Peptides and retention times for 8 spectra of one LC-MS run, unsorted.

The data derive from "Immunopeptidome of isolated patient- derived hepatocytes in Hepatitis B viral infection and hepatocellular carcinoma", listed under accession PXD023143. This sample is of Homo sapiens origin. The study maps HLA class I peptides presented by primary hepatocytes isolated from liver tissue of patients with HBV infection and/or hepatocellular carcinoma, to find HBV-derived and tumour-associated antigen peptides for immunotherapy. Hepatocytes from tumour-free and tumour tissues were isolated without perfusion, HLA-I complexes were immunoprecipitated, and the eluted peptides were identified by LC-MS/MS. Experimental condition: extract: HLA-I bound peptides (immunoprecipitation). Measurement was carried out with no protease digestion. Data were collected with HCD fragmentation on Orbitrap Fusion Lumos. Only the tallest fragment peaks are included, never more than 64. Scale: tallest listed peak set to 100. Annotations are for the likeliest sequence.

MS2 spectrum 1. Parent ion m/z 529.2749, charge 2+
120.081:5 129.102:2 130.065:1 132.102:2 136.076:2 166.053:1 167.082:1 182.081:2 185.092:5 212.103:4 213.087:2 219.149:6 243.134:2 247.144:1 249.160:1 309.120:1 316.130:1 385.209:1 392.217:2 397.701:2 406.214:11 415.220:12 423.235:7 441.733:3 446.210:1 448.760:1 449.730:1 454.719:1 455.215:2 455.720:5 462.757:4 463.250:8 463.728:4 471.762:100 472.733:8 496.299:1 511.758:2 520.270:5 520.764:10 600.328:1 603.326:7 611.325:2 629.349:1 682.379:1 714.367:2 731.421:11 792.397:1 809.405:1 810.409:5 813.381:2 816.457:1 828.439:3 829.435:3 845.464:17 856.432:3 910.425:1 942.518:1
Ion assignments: y1 = 132.102; a2 = 185.092; internal PN = 212.103; b2 = 213.087; y2-H2O = 243.134; b3-H2O = 309.120; internal WE = 316.130; y6++ = 423.235; b7-H2O++ = 454.719; b7-NH3++ = 455.215; y7-H2O++ = 462.757; y7-NH3++ = 463.250; b7++ = 463.728; y7++ = 471.762; internal PNKR = 496.299; precursor-H2O++ = 520.270; precursor-NH3++ = 520.764; internal KRWE = 600.328; y4 = 603.326; b5 = 611.325; internal PNKRW = 682.379; y5 = 731.421; y6-NH3 = 828.439; y6 = 845.464; y7 = 942.518
Assignment: DPNKRWEL (99%)
RT: 49.7 min

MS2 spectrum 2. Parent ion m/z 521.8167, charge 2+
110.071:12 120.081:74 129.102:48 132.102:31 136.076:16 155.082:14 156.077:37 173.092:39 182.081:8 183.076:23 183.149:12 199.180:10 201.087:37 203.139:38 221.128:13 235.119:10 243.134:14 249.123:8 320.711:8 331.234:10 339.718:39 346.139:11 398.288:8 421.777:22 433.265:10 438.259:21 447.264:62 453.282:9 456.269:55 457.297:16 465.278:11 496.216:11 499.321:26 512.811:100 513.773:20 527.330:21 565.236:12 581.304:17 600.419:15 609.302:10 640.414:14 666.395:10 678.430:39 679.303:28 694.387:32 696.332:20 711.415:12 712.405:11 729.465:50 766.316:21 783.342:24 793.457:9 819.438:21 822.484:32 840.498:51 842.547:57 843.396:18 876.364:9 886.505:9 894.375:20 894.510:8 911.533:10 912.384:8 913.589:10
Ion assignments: y1 = 132.102; a2 = 173.092; b2-H2O = 183.076; b2 = 201.087; y2 = 203.139; internal IE = 243.134; y3 = 331.234; internal RLK = 398.288; y7++ = 421.777; b8-H2O++ = 447.264; b8++ = 456.269; y8++ = 457.297; precursor-H2O++ = 512.811; internal ERLK = 527.330; b5-H2O = 581.304; y5 = 600.419; b6-H2O = 694.387; b6 = 712.405; y6 = 729.465; b7-H2O = 822.484; b7 = 840.498; y7 = 842.547; b8-NH3 = 894.510; b8 = 911.533; y8 = 913.589
Assignment: EAIERLKAL (99%)
RT: 47.7 min

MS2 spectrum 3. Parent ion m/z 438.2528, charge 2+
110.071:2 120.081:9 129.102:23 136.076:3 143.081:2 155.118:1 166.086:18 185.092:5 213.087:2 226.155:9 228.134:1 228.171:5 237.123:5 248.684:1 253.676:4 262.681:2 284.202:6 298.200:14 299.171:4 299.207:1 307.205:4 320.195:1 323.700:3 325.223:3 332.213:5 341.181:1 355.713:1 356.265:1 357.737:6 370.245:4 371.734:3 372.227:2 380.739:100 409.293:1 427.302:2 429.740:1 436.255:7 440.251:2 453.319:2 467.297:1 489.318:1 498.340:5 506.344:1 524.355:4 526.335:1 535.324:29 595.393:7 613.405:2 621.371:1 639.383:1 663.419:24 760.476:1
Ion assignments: F immonium = 120.081; internal AA = 143.081; y1 = 166.086; a2 = 185.092; b2 = 213.087; internal PK = 226.155; internal KV = 228.171; y2 = 237.123; internal VKA = 299.207; b6++ = 320.195; y6-NH3++ = 323.700; internal PKV = 325.223; y6++ = 332.213; b3 = 341.181; b7++ = 355.713; internal KVK = 356.265; internal VKAA = 370.245; y7-NH3++ = 372.227; y7++ = 380.739; internal KVKA = 427.302; precursor-NH3++ = 429.740; y4 = 436.255; b4 = 440.251; internal PKVK = 453.319; internal PKVKA = 524.355; y5 = 535.324; internal PKVKAA = 595.393; b6-H2O = 621.371; b6 = 639.383; y6 = 663.419; y7 = 760.476
Assignment: DPKVKAAF (99%)
RT: 37.3 min

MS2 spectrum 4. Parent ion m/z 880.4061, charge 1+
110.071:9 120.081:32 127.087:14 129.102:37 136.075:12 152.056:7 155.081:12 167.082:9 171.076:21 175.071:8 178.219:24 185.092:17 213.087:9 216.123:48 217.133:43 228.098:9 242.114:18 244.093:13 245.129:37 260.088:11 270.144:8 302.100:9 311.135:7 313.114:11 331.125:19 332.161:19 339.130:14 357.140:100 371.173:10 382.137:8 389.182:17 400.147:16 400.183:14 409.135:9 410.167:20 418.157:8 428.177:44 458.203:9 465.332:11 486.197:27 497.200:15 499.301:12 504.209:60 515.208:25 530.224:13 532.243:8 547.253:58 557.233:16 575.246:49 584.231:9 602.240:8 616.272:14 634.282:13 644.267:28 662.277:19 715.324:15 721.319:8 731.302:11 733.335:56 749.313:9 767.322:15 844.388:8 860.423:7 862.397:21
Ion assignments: F immonium = 120.081; a2 = 217.133; internal PSG = 242.114; internal GDA = 244.093; b2 = 245.129; internal SGD = 260.088; internal SGDA = 331.125; b3 = 332.161; internal PSGD = 357.140; b4-H2O = 371.173; b4 = 389.182; internal PSGDA = 428.177; b5-H2O = 486.197; b5 = 504.209; internal PSGDAS = 515.208; a6 = 547.253; b6-H2O = 557.233; b6 = 575.246; a7 = 634.282; b7-H2O = 644.267; b7 = 662.277; y8-H2O = 715.324; a8 = 721.319; b8-H2O = 731.302; y8 = 733.335; b8 = 749.313; precursor-H2O = 862.397
Assignment: FPSGDASSL (99%)
RT: 53.6 min

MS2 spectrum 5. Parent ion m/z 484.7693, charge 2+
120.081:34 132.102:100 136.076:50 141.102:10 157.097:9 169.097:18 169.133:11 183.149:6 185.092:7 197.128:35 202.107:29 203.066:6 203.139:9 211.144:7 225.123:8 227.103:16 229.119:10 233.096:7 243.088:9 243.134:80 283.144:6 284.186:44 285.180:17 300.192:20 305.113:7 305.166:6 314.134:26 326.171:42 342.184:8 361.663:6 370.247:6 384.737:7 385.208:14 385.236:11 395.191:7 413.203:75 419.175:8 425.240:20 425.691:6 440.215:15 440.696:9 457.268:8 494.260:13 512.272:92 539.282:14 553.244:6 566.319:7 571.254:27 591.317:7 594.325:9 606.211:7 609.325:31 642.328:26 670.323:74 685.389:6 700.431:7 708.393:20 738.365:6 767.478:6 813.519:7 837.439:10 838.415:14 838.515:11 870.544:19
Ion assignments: y1 = 132.102; a2 = 157.097; b2 = 185.092; y2-H2O = 243.134; b3 = 314.134; internal PEV = 326.171; a4 = 385.208; b4-H2O = 395.191; b4 = 413.203; internal PEVV = 425.240; y4 = 457.268; b5-H2O = 494.260; b5 = 512.272; b6-H2O = 591.317; b6 = 609.325; b7 = 708.393; b8 = 837.439
Assignment: SPEVVPVEL (99%)
RT: 75.5 min

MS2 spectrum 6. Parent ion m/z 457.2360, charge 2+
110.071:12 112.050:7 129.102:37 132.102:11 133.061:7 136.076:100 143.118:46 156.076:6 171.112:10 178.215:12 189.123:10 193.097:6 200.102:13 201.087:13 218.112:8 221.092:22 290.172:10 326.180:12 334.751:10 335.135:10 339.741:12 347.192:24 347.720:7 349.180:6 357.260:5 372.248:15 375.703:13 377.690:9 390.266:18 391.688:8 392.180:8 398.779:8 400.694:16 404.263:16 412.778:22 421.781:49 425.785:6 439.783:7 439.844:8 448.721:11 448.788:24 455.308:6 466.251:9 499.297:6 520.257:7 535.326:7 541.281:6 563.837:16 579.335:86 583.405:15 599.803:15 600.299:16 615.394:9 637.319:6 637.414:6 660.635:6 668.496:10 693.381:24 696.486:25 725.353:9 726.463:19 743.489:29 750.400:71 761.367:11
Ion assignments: H immonium = 110.071; y1 = 132.102; Y immonium = 136.076; y2-H2O = 171.112; y2 = 189.123; a2 = 193.097; b2 = 221.092; y5++ = 290.172; y3 = 326.180; b3 = 335.135; y6++ = 347.192; y7++ = 375.703; b7++ = 391.688; precursor-NH3++ = 448.721; y5 = 579.335; y6 = 693.381; b6 = 725.353; y7 = 750.400
Assignment: YGNPRHGL (99%)
RT: 25.7 min

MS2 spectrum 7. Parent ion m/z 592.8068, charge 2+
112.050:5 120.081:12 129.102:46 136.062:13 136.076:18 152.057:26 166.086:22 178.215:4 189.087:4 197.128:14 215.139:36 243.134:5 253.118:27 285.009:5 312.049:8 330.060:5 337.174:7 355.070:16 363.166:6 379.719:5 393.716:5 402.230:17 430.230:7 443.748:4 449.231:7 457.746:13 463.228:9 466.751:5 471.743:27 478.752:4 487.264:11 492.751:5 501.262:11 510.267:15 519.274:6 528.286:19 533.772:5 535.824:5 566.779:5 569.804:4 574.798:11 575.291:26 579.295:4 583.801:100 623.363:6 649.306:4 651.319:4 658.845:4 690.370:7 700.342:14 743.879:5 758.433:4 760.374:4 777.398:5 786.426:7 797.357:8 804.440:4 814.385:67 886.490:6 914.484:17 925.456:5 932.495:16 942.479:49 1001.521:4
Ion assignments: F immonium = 120.081; Y immonium = 136.076; y1 = 166.086; a2 = 215.139; b2 = 243.134; y2 = 253.118; y3-H2O = 363.166; b6-H2O++ = 393.716; b7-H2O++ = 457.746; y7-NH3++ = 463.228; b7++ = 466.751; y7++ = 471.743; b8-H2O++ = 501.262; b8++ = 510.267; y8++ = 528.286; precursor-H2O++ = 583.801; b5-H2O = 623.363; y5 = 700.342; b6-H2O = 786.426; y6-NH3 = 797.357; b6 = 804.440; y6 = 814.385; b7-H2O = 914.484; y7-NH3 = 925.456; b7 = 932.495; y7 = 942.479; b8-H2O = 1001.521
Assignment: ELKNRYQSF (99%)
RT: 37.6 min

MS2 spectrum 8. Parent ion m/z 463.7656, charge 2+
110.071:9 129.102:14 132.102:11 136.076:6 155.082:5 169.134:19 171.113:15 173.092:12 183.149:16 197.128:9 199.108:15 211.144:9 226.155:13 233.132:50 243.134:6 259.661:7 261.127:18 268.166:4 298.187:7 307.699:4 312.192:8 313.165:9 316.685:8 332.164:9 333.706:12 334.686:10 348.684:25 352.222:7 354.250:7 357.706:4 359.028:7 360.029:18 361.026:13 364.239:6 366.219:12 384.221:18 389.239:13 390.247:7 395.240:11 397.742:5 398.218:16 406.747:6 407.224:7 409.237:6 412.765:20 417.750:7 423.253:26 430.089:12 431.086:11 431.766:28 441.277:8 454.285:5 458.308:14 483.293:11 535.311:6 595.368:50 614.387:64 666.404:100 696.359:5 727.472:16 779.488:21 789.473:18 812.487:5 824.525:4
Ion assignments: H immonium = 110.071; y1 = 132.102; internal AV = 171.113; b2-CH4SO = 197.128; a2 = 233.132; b2 = 261.127; b3-CH4SO = 268.166; y5++ = 298.187; b5++ = 313.165; b3 = 332.164; y6++ = 333.706; b6++ = 348.684; y7++ = 390.247; b7++ = 398.218; precursor-CH4SO++ = 431.766; y4-NH3 = 441.277; y4 = 458.308; y5 = 595.368; y6 = 666.404; b6 = 696.359; y7 = 779.488
Assignment: M(+15.99)LAHRAVL (99%)
RT: 32.9 min